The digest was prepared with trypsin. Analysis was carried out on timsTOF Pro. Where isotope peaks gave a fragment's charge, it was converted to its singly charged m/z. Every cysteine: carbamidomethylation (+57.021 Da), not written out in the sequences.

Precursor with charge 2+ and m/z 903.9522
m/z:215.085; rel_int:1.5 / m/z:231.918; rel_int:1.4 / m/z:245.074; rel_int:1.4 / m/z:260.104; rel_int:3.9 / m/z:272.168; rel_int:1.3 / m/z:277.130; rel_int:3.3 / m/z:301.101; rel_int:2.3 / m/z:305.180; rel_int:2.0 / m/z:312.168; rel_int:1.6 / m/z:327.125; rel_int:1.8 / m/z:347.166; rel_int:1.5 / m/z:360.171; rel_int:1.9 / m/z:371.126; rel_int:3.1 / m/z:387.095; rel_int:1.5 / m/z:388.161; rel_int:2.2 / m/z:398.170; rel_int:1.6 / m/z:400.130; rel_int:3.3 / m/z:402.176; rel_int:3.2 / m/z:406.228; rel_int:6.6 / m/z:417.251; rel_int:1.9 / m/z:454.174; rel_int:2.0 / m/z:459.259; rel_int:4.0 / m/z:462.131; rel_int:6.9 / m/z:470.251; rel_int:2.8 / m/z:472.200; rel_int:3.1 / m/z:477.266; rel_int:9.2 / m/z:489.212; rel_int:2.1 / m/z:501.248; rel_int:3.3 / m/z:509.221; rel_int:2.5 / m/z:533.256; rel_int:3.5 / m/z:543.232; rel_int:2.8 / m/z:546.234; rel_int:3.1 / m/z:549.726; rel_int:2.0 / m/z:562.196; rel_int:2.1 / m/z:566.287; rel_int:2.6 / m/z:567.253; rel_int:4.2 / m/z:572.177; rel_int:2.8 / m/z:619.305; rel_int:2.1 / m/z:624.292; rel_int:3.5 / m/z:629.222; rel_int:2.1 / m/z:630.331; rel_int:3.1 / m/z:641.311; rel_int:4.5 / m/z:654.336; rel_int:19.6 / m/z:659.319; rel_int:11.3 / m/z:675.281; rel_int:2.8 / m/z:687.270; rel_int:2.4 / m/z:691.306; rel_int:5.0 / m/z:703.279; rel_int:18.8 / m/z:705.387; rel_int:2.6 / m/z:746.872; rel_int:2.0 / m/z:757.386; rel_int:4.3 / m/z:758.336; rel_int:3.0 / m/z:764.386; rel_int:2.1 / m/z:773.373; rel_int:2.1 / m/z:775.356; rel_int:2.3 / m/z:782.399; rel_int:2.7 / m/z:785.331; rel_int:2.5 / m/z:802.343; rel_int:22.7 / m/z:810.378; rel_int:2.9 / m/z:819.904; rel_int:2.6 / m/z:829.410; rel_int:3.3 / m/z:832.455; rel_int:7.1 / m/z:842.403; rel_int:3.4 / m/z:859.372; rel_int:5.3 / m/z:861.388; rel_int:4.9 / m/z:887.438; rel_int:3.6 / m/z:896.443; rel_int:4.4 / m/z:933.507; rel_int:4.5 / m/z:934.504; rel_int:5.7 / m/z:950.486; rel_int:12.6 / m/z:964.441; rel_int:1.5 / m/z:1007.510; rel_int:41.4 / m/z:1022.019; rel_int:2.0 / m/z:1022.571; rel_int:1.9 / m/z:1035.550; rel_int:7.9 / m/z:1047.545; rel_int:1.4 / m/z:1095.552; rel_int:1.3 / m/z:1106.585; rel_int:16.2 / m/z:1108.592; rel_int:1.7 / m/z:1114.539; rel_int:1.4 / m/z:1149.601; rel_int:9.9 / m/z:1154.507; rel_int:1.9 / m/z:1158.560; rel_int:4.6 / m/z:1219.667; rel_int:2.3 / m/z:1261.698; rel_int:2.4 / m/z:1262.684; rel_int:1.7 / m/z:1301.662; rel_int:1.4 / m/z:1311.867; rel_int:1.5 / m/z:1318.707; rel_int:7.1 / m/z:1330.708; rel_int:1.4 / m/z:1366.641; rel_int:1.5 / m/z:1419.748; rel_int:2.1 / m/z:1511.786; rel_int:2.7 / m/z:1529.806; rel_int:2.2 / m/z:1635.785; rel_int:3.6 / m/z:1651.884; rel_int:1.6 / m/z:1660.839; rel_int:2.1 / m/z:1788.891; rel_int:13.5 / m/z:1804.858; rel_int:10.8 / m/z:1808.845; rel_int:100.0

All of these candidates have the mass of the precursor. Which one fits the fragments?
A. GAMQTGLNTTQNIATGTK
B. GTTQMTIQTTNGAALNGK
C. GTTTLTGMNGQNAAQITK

Result: A, GAMQTGLNTTQNIATGTK.

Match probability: 0.99
Annotated peaks:
260.104 b3+
305.180 y3+
360.171 a4+
388.161 b4+
406.228 y4+
459.259 y5-H2O+
477.266 y5+
489.212 b5+
546.234 b6+
566.287 y11-NH3++
641.311 b7-H2O+
659.319 b7+
773.373 b8+
832.455 y8+
933.507 y9+
1261.698 y12+
1301.662 y13-NH3+
1318.707 y13+
1419.748 y14+
1529.806 y15-H2O+
1660.839 y16-H2O+